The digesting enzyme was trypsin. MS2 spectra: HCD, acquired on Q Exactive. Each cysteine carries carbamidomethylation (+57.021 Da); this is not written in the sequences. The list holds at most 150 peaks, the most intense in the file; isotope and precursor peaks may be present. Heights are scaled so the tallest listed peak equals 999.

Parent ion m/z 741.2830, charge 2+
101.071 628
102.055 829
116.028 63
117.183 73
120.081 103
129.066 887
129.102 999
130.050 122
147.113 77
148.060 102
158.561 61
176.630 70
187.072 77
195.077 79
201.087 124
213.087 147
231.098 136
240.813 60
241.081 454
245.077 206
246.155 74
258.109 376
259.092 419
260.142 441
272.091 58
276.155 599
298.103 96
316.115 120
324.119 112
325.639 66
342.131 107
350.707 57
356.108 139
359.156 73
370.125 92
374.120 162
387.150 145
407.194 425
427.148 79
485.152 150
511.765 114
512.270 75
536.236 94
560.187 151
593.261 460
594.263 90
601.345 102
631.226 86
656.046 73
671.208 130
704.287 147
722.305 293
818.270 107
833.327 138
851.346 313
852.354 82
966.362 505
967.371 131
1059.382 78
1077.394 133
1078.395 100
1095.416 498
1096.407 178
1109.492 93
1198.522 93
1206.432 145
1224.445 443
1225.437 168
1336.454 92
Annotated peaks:
101.071: a2
102.055: immonium E
129.066: b2
130.050: y1-H2O
148.060: y1
187.072: internal-EG
201.087: internal-AE
231.098: internal-EE-CO
241.081: internal-EE-H2O
245.077: internal-ED
258.109: b3
259.092: internal-EE
260.142: internal-MK
276.155: y2
298.103: internal-EEG-H2O
316.115: internal-EEG
356.108: internal-EED-H2O
359.156: a4
374.120: internal-EED
387.150: b4
407.194: y3
536.236: y4
593.261: y5
594.263: y5 13C
631.226: b6
704.287: y6-H2O
722.305: y6
833.327: y7-H2O
851.346: y7
852.354: y7 13C
966.362: y8
967.371: y8 13C
1077.394: y9-H2O
1078.395: y9-H2O 13C
1095.416: y9
1224.445: y10
Rank 1: GAEEEDEEGEMKE
Probability: 0.99
Alternative assignments: none found
PTMs: none; Theoretical neutral mass: 1480.5511 Da; Intensity explained: 71%; Cleavages seen: 11 of 12; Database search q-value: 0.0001; Order taken from the database: G1-A2